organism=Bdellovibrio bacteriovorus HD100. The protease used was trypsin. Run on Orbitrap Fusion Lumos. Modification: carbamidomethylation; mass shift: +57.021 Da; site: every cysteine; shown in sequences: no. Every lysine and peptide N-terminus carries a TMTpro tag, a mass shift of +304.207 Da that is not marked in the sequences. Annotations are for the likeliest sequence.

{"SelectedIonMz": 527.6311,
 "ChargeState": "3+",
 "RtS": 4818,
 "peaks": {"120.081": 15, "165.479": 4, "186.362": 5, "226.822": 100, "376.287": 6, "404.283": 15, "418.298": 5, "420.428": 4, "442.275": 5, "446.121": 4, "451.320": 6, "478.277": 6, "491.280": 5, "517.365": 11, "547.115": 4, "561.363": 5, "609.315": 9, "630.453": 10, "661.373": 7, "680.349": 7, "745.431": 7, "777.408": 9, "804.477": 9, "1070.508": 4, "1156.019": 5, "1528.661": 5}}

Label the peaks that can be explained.
- b1, 404.28
- immonium F, 120.08
- b2, 517.37
- y7, 777.41
- b5, 804.48
- y5, 609.32
- y6, 680.35
- y4, 478.28
- a1, 376.29

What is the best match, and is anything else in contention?
VLTADPAMGVFR
Probability: 0.99

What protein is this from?
Urocanate hydratase (hutU, Q6MJM2), residues 518 to 529.

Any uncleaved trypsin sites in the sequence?
None present.

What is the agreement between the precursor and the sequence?
Compared with the calculated m/z (527.6312), the error amounts to -0.1 ppm.